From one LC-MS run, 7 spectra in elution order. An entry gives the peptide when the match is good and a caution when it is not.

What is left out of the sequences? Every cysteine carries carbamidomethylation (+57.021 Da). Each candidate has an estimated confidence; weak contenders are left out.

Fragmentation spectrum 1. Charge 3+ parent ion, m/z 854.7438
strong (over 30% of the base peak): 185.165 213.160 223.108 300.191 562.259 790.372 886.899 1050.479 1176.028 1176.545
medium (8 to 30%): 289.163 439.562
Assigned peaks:
mz,ion
289.163,y3
562.259,y6
1050.479,y20²⁺
213.160,b2
300.191,b3
185.165,a2
Candidate: LVSYTNLTQGAKEHEEAESGEGGR 60%
Precursor neutral mass: 2561.210 Da

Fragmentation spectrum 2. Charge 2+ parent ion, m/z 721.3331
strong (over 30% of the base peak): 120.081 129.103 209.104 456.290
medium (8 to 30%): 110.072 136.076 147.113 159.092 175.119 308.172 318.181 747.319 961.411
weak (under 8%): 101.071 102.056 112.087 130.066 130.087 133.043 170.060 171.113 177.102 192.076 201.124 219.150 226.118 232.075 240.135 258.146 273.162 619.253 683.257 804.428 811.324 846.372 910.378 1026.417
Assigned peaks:
mz,ion
175.119,y1
683.257,y5
811.324,y6
910.378,y7
171.113,b2
318.181,b3
747.319,y6-CH4SO
961.411,y8-CH4SO
101.071,Q immonium
112.087,R-NH3 immonium
120.081,F immonium
133.043,C(cam) immonium
Candidate: LGFVDVQNCM(ox)SR 99%
Intensity explained: 43%
Precursor neutral mass: 1440.652 Da

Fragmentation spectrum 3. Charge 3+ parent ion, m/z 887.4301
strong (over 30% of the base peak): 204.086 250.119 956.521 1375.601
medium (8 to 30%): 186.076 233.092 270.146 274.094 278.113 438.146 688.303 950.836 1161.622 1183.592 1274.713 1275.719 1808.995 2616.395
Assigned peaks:
mz,ion
1161.622,y9
1274.713,y10
278.113,b2
438.146,b3
1183.592,y20-NH3²⁺
250.119,a2
1275.719,y10 iso1
Candidate: NYCSTVQYGNAQIIECLKENKK 60%
Precursor neutral mass: 2659.268 Da

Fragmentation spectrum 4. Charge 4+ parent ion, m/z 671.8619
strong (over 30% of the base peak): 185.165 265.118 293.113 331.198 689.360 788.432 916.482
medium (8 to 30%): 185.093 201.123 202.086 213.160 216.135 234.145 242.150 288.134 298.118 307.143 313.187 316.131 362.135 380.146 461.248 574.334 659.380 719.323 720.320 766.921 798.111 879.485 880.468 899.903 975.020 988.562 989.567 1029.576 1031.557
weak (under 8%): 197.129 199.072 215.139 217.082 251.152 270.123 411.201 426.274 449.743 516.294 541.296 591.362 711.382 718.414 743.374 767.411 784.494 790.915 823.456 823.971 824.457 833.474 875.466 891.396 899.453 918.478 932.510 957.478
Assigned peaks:
mz,ion
234.145,y2
331.198,y3
784.494,y7
718.414,y13²⁺
988.562,y18²⁺
659.380,y18³⁺
798.111,y22³⁺
293.113,b2
380.146,b3
216.135,y2-H2O
313.187,y3-H2O
426.274,y4-H2O
766.921,y14-H2O²⁺
767.411,y14-NH3²⁺
362.135,b3-H2O
265.118,a2
185.093,internal-PS
197.129,internal-LT-H2O
199.072,internal-ES-H2O
201.123,internal-SL
215.139,internal-LT
217.082,internal-ES
251.152,internal-LH
541.296,internal-PSKLD
Candidate: YESLTDPSKLDSGKELHINLIPSK 90%
Intensity explained: 48%
Precursor neutral mass: 2683.418 Da

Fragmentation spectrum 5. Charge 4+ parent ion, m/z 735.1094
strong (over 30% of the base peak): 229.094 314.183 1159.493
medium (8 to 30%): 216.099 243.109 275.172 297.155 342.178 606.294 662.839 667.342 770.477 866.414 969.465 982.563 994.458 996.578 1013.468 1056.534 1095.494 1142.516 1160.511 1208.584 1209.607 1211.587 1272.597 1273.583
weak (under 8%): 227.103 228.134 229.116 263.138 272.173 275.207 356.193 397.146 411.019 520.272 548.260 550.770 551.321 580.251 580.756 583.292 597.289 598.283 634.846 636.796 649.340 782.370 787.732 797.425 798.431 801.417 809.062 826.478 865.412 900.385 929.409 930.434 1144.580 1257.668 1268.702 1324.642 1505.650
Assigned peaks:
mz,ion
275.207,y2
667.342,y6
782.370,y7
929.409,y8
1159.493,y10
580.251,y10²⁺
1272.597,y11
636.796,y11²⁺
229.094,b3
342.178,b4
297.155,y5-NH3²⁺
649.340,y6-H2O
865.412,y8-CH4SO
994.458,y9-CH4SO
1095.494,y10-CH4SO
1208.584,y11-CH4SO
314.183,a4
243.109,internal-GGGA
356.193,internal-INQ
580.756,y10²⁺ iso1
Candidate: GGNIGDGGGAADRVINQILTEM(ox)DGM(ox)STKK 90%
Intensity explained: 49%
Precursor neutral mass: 2936.408 Da

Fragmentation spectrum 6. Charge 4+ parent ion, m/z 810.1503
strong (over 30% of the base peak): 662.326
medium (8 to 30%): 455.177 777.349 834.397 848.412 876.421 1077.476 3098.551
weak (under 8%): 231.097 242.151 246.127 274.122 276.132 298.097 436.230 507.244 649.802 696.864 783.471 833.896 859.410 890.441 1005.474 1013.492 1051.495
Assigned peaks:
mz,ion
436.230,y3
662.326,y5
777.349,y6
876.421,y7
1013.492,y8
507.244,y8²⁺
833.896,y13²⁺
890.441,y14²⁺
455.177,b4
859.410,b23³⁺
276.132,internal-GAF
298.097,internal-HC
834.397,y13²⁺ iso1
Candidate: (pyro)-QLDDLKGAFASLSELHCDKLHVDPENFR 90%
Intensity explained: 73%
Precursor neutral mass: 3236.572 Da

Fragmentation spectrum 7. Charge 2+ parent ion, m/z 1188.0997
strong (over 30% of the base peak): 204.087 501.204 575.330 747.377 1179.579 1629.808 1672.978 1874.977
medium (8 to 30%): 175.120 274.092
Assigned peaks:
mz,ion
175.120,y1
575.330,y4
747.377,y6
1874.977,y17
501.204,b4
1179.579,p-NH3²⁺
Candidate: RNDDVVASELLAVMDGDWTLR 60%
Precursor neutral mass: 2374.185 Da

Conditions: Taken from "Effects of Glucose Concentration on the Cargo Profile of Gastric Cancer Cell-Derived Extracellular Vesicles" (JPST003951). This sample is of Mus musculus origin. The sample: strain: GAN-KP gastric cancer cells; material: extracellular vesicles from conditioned medium. The proteins underwent trypsin digestion. The spectra were recorded on Q Exactive.